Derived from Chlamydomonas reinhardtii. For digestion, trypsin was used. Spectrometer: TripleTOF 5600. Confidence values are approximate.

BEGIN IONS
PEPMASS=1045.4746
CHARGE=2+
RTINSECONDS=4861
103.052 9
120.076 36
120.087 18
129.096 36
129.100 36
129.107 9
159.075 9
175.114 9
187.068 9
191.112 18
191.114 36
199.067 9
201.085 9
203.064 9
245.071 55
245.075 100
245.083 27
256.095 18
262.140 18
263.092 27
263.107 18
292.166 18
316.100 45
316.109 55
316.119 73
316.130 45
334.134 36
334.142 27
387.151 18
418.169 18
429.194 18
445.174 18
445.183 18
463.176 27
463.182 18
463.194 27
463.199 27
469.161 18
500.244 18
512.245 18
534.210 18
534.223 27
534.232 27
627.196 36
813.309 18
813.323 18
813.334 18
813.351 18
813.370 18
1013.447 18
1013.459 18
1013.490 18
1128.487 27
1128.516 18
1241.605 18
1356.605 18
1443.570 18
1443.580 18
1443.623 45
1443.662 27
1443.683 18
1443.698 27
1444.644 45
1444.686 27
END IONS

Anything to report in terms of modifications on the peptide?
Negative.

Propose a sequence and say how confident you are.
- AFDEAISDLDSLGEDSYKD (prob. 0.99)

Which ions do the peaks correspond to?
191.114 is a2, 262.140 is y2, 316.130 is b3-H2O, 334.142 is b3, 445.174 is b4-H2O, 463.182 is b4, 512.245 is y4, 534.223 is b5, 813.323 is y7, 1013.447 is y9, 1128.487 is y10, 1356.605 is y12, 1443.623 is y13

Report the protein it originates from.
14-3-3-like protein (erb14, Q7X7A7), residues 202 to 220.

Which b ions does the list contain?
b3, b4 and b5.